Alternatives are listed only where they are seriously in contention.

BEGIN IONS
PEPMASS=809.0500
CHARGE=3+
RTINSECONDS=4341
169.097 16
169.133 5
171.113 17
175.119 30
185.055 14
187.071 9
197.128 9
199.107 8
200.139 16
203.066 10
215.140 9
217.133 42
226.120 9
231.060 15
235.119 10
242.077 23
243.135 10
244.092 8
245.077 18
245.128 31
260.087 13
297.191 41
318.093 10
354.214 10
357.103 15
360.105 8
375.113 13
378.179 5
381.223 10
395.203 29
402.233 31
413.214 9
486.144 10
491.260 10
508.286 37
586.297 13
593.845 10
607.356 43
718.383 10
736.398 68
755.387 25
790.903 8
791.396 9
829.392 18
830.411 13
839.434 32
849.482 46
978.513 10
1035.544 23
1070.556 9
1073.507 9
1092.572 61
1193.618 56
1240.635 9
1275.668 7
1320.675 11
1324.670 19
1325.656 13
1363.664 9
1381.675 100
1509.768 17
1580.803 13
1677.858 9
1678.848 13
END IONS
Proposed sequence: GSDKDPFPAEGMTGGEIEVLGYR - 98%
PTMs: none | Formula: C105H161N27O37S | Calculated monoisotopic mass: 2424.1267 Da | Mass error: +0.6 ppm | Intensity explained: 60% | Bond coverage: 11 of 22 | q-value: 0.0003 | Observed mass: 2424.128 Da | Order not fixed by the main ion series: G1-D3, K4-E10, G11-M12, G15-E16, G21-Y22
Fragment assignments:
169.097  internal PA
171.113  internal LG
175.119  y1+
185.055  internal SD-H2O
187.071  internal EG
203.066  internal SD
215.140  internal EI-CO
217.133  internal PF-CO
242.077  b3-H2O+
243.135  internal EI
244.092  internal GGE
245.128  internal PF
260.087  b3+
378.179  y3-NH3+
395.203  y3+
413.214  internal PFPA
491.260  y4-NH3+
508.286  y4+
607.356  y5+
718.383  y6-H2O+
736.398  y6+
849.482  y7+
1035.544  y9+
1092.572  y10+
1193.618  y11+
1363.664  y13-H2O+
1381.675  y13+

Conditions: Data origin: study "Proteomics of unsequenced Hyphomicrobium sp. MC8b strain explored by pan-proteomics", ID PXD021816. In terms of species, the sample is from Hyphomicrobium sp. MC8b. The digesting enzyme was trypsin. The experiment used Q Exactive HF as its mass spectrometer.